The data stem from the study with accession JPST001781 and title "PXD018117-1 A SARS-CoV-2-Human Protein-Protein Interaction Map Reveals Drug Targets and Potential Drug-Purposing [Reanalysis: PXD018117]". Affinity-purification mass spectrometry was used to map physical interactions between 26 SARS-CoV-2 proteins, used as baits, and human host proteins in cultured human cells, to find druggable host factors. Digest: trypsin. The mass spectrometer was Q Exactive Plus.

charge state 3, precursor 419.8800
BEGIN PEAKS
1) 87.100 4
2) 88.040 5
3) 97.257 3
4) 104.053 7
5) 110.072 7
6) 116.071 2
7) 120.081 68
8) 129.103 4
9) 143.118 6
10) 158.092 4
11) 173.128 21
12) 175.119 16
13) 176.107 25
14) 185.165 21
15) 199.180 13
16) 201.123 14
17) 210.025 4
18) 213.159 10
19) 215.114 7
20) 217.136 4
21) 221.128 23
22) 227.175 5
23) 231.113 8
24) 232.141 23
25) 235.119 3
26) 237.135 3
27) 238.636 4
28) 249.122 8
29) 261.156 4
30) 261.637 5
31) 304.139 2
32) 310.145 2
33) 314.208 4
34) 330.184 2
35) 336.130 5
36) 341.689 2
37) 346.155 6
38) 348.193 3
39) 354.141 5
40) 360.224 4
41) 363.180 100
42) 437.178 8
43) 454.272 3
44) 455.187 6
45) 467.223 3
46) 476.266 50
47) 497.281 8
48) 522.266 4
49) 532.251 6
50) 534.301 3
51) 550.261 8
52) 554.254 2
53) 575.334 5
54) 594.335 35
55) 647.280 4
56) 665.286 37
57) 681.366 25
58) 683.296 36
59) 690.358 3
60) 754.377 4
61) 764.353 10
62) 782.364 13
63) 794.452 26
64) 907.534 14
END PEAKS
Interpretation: ESHTIDVLMGR
Confidence: 0.99
Elemental formula: C52H88N16O18S | Bond coverage: 8 of 10 | Measured neutral mass: 1256.618 Da | Order not fixed by the main ion series: E1-H3
Fragment ions: [(175.119, "y1 +R"), (232.141, "y2 +G"), (363.180, "y3 +M"), (476.266, "y4 +L"), (238.636, "y4^2+"), (575.334, "y5 +V"), (690.358, "y6 +D"), (354.141, "b3 +ESH"), (455.187, "b4 +T"), (683.296, "b6 +ID"), (782.364, "b7 +V"), (158.092, "y1-NH3"), (215.114, "y2-NH3"), (346.155, "y3-NH3"), (336.130, "b3-H2O"), (437.178, "b4-H2O"), (550.261, "b5-H2O"), (665.286, "b6-H2O"), (764.353, "b7-H2O"), (754.377, "a7"), (185.165, "internal-VL-CO"), (213.159, "internal-VL"), (467.223, "internal-HTID"), (88.040, "Imm-D"), (104.053, "Imm-M"), (110.072, "Imm-H")]